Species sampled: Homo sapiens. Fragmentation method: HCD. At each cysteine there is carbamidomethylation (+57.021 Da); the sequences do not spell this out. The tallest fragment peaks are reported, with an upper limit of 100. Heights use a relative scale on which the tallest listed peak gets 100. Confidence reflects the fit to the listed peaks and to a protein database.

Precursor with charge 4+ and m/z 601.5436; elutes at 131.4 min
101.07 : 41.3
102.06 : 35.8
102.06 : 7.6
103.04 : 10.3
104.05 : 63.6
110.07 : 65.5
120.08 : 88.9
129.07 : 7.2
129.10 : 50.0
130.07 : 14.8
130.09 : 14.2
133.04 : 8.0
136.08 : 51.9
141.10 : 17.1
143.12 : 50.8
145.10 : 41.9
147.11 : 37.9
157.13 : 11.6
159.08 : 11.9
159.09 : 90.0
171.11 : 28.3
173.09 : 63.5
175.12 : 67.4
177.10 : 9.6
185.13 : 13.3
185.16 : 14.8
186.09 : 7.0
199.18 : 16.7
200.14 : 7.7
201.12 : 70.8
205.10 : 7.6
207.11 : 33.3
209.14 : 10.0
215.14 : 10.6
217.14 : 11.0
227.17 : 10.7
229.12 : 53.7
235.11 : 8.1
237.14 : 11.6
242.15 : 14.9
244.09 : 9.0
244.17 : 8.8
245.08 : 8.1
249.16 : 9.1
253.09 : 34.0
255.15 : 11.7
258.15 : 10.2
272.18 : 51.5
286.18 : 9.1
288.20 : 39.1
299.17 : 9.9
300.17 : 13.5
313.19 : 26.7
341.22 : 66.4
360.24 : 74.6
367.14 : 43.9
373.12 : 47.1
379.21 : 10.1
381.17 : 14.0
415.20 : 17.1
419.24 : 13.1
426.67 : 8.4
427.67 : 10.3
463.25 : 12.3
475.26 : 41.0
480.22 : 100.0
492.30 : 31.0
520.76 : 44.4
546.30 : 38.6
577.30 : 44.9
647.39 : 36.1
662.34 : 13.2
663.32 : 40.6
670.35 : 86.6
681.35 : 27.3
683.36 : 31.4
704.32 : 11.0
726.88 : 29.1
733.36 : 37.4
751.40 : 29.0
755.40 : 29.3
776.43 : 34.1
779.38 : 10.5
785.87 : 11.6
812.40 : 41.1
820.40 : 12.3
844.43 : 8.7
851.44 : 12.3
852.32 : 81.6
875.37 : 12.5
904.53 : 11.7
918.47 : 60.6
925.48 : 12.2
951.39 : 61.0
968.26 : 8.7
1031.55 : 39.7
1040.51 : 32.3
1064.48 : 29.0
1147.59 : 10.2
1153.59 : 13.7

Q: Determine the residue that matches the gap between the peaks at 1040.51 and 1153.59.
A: The step is 113.08; leucine or isoleucine (L/I) has residue mass 113.08 and matches it.

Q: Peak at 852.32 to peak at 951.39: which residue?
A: The residue matching the gap of 99.07 is valine (V), residue mass 99.07.

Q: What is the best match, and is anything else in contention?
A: DHNLPCDVIWLDIEHADGKR
P(correct): 99%
Other candidates: none

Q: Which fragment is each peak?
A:
* 102.06 = immonium E
* 110.07 = immonium H
* 133.04 = immonium C(cam)
* 159.09 = y4 3+
* 175.12 = y1
* 244.09 = internal ADG
* 253.09 = b2
* 360.24 = y3
* 367.14 = b3
* 373.12 = internal PCD
* 415.20 = internal WLD
* 426.67 = b7 2+
* 463.25 = y8 2+
* 475.26 = y4
* 480.22 = b4
* 520.76 = y9 2+
* 546.30 = y5
* 577.30 = y10 2+
* 670.35 = y11 2+
* 683.36 = y6
* 726.88 = y12 2+
* 776.43 = y13 2+
* 812.40 = y7
* 852.32 = b7
* 925.48 = y8
* 951.39 = b8
* 1040.51 = y9
* 1064.48 = b9
* 1153.59 = y10

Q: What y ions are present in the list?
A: y1, y3, y4, y5, y6, y7, y8, y9, y10, y11, y12 and y13.